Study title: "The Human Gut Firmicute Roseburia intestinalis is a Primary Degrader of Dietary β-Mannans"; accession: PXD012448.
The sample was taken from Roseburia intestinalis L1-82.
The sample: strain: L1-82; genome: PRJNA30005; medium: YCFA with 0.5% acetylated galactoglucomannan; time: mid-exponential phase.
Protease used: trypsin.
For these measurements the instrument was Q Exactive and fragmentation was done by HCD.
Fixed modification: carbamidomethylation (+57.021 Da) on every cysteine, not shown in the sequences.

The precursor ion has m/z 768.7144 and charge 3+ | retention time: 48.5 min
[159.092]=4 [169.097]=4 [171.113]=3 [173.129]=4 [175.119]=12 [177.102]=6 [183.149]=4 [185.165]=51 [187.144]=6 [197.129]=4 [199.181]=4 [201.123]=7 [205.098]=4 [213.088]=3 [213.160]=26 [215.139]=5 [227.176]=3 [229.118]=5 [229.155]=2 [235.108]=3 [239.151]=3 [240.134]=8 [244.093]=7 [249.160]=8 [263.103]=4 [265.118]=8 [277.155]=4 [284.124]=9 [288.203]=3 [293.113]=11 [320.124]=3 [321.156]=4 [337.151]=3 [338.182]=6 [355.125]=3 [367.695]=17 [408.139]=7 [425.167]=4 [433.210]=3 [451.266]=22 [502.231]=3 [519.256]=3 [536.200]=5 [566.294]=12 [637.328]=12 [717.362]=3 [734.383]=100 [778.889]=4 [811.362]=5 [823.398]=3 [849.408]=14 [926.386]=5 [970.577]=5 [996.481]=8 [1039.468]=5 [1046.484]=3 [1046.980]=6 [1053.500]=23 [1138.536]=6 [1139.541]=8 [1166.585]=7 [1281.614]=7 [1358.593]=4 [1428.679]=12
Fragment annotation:
mz,ion
175.12,y1
338.18,y2
451.27,y3
566.29,y4
637.33,y5
734.38,y6
367.70,y6^2
849.41,y7
996.48,y8
1053.50,y9
1166.59,y10
1281.61,y11
1428.68,y12
778.89,y13^2
1046.48,y17^2
213.16,b2
1138.54,b9
321.16,y2-NH3
717.36,y6-NH3
185.17,a2
169.10,int PA
171.11,int IG
177.10,int GF-CO
201.12,int DI-CO
205.10,int GF
213.09,int DP
229.12,int DI
235.11,int FD-CO
244.09,int DQ
249.16,int LY-CO
263.10,int FD
265.12,int YE-CO
277.16,int LY
284.12,int DPA
293.11,int YE
320.12,int GFD
408.14,int YED
433.21,int FDIG
519.26,int DQKF
536.20,int YEDQ
1046.98,y17^2 isotope
1139.54,b9 isotope
Best match: VLYEDQKFDIGFDPADIYR - 0.99
Modifications: none
Elemental formula: C107H154N24O33
Theoretical neutral mass: 2303.1110 Da
Cleavages seen: 14 of 18
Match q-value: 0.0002
Protein: 5-methylthioadenosine/S-adenosylhomocysteine deaminase (mtaD, C7G837)
Taxon: Roseburia intestinalis
Measured neutral mass: 2303.121 Da
Stretches of unproven order: V1-L2, Y3-Q6